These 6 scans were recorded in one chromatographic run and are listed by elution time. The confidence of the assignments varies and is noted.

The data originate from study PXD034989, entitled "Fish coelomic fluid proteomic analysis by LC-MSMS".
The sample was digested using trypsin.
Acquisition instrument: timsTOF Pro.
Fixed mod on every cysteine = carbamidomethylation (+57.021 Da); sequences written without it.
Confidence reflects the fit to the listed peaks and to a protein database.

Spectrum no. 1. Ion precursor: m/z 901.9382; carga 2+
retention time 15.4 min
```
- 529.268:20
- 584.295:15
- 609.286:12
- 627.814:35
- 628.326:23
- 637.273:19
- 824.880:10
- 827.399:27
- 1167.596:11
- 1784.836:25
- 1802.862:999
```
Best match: GVTYESPNKPSNPQER
Assignment confidence: 60%
Fragment assignments:
mz,ion
529.268,y4
609.286,a6
637.273,b6
827.399,y7
1802.862,parent

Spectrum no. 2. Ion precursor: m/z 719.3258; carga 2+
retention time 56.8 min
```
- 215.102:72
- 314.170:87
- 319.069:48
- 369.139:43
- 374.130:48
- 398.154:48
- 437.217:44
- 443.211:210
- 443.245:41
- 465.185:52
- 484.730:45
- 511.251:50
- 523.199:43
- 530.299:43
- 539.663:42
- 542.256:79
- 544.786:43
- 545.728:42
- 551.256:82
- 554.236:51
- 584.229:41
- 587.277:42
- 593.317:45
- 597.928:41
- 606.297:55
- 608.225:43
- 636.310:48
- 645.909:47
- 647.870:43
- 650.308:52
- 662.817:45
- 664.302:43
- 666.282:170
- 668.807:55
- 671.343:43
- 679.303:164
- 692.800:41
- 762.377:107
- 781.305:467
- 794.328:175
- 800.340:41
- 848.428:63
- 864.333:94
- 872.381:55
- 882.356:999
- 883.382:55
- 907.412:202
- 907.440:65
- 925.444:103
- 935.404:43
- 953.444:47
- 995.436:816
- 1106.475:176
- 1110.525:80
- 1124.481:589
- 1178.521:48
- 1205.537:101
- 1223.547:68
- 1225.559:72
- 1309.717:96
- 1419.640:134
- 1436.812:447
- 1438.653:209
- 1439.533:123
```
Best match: DVVELTDDNFDR
Assignment confidence: 99%
Fragment assignments:
mz,ion
215.102,b2
314.170,b3
437.217,y3
443.211,b4
443.245,internal VELT
551.256,y4
554.236,y9-NH3(2+)
666.282,y5
781.305,y6
882.356,y7
995.436,y8
1106.475,y9-H2O
1124.481,y9
1205.537,y10-H2O
1223.547,y10

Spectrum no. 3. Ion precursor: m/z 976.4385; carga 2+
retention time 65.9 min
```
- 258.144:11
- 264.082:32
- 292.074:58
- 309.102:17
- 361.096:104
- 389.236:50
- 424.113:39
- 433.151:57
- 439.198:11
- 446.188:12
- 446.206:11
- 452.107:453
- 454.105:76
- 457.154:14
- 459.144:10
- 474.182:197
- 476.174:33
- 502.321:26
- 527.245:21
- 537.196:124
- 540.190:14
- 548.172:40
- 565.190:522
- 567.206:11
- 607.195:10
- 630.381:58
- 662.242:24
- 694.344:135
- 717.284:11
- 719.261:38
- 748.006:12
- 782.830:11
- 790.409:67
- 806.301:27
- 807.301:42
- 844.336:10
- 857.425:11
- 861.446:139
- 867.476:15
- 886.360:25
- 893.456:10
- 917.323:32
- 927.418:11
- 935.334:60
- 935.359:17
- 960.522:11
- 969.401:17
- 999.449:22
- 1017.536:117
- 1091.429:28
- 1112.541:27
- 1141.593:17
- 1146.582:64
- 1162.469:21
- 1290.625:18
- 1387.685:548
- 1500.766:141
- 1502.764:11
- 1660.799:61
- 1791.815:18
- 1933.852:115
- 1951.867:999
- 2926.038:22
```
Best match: CMCLPGSEGVACQIIEK
Assignment confidence: 99%
Fragment assignments:
mz,ion
258.144,y2-H2O
264.082,a2
292.074,b2
389.236,y3
424.113,a3
452.107,b3
502.321,y4
527.245,internal PGSEGV
537.196,a4
565.190,b4
630.381,y5
662.242,b5
694.344,y13(2+)
719.261,b6
790.409,y6
806.301,b7
861.446,y7
917.323,b8-H2O
935.334,b8
960.522,y8
1017.536,y9
1091.429,b10
1146.582,y10
1162.469,b11
1290.625,y12
1387.685,y13
1500.766,y14
1660.799,y15
1791.815,y16
1951.867,parent

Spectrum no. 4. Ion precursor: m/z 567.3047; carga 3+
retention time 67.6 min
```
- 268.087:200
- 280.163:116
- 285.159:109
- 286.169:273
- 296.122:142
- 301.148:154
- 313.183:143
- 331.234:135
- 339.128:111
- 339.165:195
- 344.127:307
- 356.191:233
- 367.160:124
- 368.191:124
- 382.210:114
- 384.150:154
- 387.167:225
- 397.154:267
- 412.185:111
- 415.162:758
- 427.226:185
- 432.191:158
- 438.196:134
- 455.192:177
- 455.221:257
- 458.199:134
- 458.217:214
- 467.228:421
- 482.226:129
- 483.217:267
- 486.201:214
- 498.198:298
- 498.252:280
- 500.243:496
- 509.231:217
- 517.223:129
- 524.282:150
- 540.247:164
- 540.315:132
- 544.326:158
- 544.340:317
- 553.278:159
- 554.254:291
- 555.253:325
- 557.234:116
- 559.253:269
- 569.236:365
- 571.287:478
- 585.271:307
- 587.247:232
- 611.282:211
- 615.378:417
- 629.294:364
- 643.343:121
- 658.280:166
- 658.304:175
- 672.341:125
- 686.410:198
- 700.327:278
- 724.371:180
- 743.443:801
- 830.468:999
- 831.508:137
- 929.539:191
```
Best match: ITAPDMAAVSGAANVAIK
Assignment confidence: 99%
Fragment assignments:
mz,ion
286.169,b3
331.234,y3
344.127,internal PDM
356.191,internal AANV
415.162,internal APDM
486.201,internal PDMAA
498.252,b5
544.340,y5
585.271,internal PDMAAV
611.282,b6-H2O
615.378,y6
629.294,b6
686.410,y7
700.327,b7
743.443,y8
830.468,y9
929.539,y10

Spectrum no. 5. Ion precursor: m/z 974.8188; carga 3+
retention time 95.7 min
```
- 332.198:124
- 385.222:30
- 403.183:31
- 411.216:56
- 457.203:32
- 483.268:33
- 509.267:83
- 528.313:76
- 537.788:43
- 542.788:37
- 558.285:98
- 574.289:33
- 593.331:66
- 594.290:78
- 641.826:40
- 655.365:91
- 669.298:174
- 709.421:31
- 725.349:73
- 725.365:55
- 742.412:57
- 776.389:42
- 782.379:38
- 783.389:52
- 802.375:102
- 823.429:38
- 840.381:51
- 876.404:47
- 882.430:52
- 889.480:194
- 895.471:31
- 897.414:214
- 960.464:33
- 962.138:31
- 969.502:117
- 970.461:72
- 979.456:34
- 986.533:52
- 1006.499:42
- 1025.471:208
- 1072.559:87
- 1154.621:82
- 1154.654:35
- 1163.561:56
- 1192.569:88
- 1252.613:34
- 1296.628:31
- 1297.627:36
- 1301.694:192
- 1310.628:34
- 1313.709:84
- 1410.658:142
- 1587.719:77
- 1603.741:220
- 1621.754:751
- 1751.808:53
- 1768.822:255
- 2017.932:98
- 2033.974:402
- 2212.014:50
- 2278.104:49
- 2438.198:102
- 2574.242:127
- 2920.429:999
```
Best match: FIAPVVDFPPAFPNTGNLQDICQFSK
Assignment confidence: 99%
Fragment assignments:
mz,ion
332.198,b3
509.267,y4
528.313,b5
669.298,y5
742.412,b7
782.379,y6
802.375,y14-H2O(2+)
876.404,y15-NH3(2+)
889.480,b8
897.414,y7
960.464,y17-NH3(2+)
986.533,b9
1025.471,y8
1154.621,b11
1252.613,y10
1301.694,b12
1410.658,y12
1603.741,y14-H2O
1621.754,y14
1751.808,y15-NH3
1768.822,y15
2033.974,y18
2278.104,y20-H2O
2574.242,y23-NH3

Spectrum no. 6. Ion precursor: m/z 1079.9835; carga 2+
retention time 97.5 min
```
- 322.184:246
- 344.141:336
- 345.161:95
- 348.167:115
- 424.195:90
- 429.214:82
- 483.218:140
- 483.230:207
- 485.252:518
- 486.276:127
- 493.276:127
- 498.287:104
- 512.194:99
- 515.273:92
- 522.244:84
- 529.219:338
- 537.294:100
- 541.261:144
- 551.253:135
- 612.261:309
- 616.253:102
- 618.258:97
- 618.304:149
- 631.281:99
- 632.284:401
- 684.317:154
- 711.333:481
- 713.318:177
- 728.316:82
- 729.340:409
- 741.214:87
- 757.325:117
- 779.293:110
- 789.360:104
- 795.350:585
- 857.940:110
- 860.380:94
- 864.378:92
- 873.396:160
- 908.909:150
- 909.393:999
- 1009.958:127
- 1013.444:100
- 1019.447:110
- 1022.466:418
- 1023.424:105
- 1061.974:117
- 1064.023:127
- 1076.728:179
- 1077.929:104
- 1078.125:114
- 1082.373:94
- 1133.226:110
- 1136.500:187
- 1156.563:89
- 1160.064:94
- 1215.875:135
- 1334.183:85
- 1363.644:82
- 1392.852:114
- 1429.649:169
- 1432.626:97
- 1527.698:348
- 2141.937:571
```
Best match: DLDSDTVM(ox)MLINYM(ox)YFR
Assignment confidence: 45%
Not ruled out: DLDSDTVMM(ox)LINYM(ox)YFR (40%)
Positional isomers that this scan does not fully resolve.
Fragment assignments for the first candidate:
mz,ion
322.184,y2
344.141,b3
485.252,y3
632.284,y4
728.316,b7-H2O
795.350,y5
909.393,y6
1013.444,y16-H2O(2+)
1022.466,y7
1527.698,b13